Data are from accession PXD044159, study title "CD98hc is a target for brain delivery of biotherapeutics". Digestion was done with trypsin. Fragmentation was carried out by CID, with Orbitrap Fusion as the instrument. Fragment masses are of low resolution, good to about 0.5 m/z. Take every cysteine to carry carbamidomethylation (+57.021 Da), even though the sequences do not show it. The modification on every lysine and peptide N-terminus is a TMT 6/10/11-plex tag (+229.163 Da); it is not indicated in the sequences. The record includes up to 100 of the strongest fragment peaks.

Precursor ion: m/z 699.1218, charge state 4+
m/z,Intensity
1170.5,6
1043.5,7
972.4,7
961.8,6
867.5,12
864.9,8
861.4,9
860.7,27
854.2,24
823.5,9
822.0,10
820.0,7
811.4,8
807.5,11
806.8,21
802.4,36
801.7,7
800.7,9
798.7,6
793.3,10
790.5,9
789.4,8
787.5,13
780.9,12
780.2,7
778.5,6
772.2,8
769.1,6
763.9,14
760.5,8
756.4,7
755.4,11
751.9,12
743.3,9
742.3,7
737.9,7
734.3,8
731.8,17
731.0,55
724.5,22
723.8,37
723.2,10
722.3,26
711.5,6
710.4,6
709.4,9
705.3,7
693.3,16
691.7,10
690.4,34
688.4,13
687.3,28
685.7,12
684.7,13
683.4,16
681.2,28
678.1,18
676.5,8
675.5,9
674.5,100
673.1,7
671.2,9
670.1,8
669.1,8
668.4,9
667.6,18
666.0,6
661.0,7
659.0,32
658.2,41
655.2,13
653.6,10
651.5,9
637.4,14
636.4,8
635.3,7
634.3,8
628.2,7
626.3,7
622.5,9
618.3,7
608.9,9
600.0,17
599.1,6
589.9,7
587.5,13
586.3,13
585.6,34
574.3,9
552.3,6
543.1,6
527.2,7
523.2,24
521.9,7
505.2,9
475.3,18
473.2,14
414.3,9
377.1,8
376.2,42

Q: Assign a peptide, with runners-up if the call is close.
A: QPAGNYSLSSVLPNAPDMAQFK
Match confidence: firm, 99%

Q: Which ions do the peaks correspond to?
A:
376.2  y1
377.1  y1 isotope
523.2  y2
634.3  y3-NH3
651.5  y3
658.2  b11-H2O++
667.6  b11++
674.5  y10++
705.3  y4-NH3
722.3  y4
723.2  y4 isotope
723.8  b12++
731.0  y11++
864.9  b15++
867.5  y14++
1043.5  b8-NH3

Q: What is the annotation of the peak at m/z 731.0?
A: The peak at m/z 731.0 is the ion y11++, which here means the last 11 residues (LPNAPDMAQFK), charge 2+.

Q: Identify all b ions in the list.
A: b11, b12 and b15.

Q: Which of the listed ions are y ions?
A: y1, y2, y3, y4, y10, y11 and y14.